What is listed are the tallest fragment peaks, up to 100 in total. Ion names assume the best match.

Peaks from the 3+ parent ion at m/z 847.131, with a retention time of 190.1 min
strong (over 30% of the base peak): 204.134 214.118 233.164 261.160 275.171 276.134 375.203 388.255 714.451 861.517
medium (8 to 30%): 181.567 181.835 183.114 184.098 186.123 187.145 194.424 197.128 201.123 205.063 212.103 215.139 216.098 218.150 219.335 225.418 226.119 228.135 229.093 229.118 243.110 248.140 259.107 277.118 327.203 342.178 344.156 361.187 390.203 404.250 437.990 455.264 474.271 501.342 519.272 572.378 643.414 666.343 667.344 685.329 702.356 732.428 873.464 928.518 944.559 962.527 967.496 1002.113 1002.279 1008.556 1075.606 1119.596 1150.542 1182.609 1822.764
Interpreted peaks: {"218.150": "y2", "275.171": "y3", "388.255": "y4", "501.342": "y5", "572.378": "y6", "643.414": "y7", "714.451": "y8", "861.517": "y9", "1008.556": "y10", "276.134": "b2", "375.203": "b3", "474.271": "b4", "702.356": "b6", "928.518": "b8", "201.123": "y2-17", "944.559": "y10-64", "1119.596": "y11-17", "667.344": "y13-18^2", "259.107": "b2-17", "685.329": "b6-17", "248.140": "a2", "186.123": "VN-28 internal", "187.145": "LT-28 internal", "197.128": "LT-18 internal", "214.118": "VN internal", "215.139": "LT internal", "216.098": "TN internal", "228.135": "QV internal", "229.093": "NN internal", "243.110": "NQ internal", "327.203": "QVV internal", "342.178": "NNI internal", "344.156": "TNQ internal", "361.187": "FAAA internal", "455.264": "NNIL internal"}
Candidate: FQVVNNILFLTNQM(+15.99)FAAALIGAK 0.99
Explained intensity: 59%
Bond coverage: 14 of 22
From protein: Bacteriochlorophyll c synthase (bchK, Q8KB06)
Location: 334-356
Order taken from the database: F1-Q2, F9-Q13, A22-K23
Probable co-eluting peptide: IFEVM(+15.99)VEGHWETVGMLFDSLGK (3+), giving y2 204.134, b2 261.160, b3 390.203, y4 404.250, y6 666.343, y9 967.496

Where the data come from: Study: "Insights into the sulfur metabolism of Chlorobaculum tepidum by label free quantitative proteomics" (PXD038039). The sample was sourced from Chlorobaculum tepidum TLS. The sample: material: whole cell lysate; time: 20 hours post incubation. Protein cleavage by trypsin. The technique used to fragment the peptides was HCD.